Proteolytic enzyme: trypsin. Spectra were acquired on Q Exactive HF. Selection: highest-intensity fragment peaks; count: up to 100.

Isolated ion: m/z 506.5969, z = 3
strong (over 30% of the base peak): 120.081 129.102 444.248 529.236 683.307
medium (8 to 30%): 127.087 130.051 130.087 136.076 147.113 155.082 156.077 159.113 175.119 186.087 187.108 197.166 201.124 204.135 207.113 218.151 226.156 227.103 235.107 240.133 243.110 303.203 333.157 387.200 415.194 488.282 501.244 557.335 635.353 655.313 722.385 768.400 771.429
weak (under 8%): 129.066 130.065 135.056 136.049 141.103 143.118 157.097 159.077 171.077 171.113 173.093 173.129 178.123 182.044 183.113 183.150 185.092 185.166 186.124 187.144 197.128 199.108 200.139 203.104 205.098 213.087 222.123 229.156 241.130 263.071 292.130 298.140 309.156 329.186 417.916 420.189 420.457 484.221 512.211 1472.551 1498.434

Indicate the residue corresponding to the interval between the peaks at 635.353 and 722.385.
The gap amounts to 87.032; the matching residue is serine (S) at residue mass 87.032.

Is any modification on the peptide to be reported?
Nope.

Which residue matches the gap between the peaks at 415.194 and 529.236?
The gap equals 114.042 and corresponds to asparagine (N), which has a residue mass of 114.043.

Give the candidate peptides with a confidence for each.
REENPGISFGQVGK (almost certain)

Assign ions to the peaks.
129.102 y1-H2O | 529.236 b4 | 120.081 F immonium | 683.307 b6 | 204.135 y2 | 488.282 y5 | 722.385 y7 | 147.113 y1 | 303.203 y3 | 130.087 y1-NH3 | 501.244 a4 | 655.313 a6 | 415.194 b3 | 187.108 y2-NH3 | 387.200 a3 | 635.353 y6 | 333.157 b6-H2O^2 | 512.211 b4-NH3 | 186.124 y2-H2O | 420.189 SFGQ internal | 292.130 SFG internal